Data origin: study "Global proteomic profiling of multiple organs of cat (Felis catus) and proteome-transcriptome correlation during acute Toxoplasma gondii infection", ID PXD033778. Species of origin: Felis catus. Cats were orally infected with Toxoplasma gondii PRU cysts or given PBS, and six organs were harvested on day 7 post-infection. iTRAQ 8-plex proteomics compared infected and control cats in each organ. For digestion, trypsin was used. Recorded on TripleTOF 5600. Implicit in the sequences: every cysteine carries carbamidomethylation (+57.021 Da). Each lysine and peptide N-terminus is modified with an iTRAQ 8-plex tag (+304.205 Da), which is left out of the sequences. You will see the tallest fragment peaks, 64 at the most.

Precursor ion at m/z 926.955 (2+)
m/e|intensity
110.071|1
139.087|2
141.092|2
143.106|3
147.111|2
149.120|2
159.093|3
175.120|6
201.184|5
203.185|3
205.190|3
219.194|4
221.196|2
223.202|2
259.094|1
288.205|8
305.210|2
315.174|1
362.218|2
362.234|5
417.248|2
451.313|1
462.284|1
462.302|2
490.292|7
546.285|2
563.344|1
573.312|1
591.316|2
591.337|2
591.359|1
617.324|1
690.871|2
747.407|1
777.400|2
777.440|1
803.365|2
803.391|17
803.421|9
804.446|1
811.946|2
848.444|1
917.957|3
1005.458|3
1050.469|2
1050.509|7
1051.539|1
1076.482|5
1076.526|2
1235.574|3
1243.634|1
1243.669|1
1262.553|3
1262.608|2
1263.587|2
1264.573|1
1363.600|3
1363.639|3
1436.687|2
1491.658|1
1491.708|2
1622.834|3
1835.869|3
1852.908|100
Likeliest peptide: GQTWASDWAEELR
Confidence: 0.99
PTMs: only the fixed ones
Chemical formula: C75[13C]7H121N22[15N]O26
Intensity explained: 67%
Bond coverage: 11 of 12
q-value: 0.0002
Source protein: 2-hydroxyacyl-CoA lyase 2 (ILVBL, A0ABI7ZVR3)
Residues: 472-484
Taxon: Felis catus
Neutral mass: 1851.895 Da
Residues the ladder does not order: S6-D7
Annotated peaks:
175.12 y1
288.21 y2
417.25 y3
546.29 y4
617.32 y5
803.39 y6
1005.46 y8
1076.48 y9
1363.64 y11
1491.71 y12
362.23 b1
490.29 b2
591.34 b3
848.44 b5
1050.51 b7
1436.69 b10
462.30 a2
563.34 a3
917.96 p-18^2
1852.91 p
159.09 imm(W)
305.21 whole tag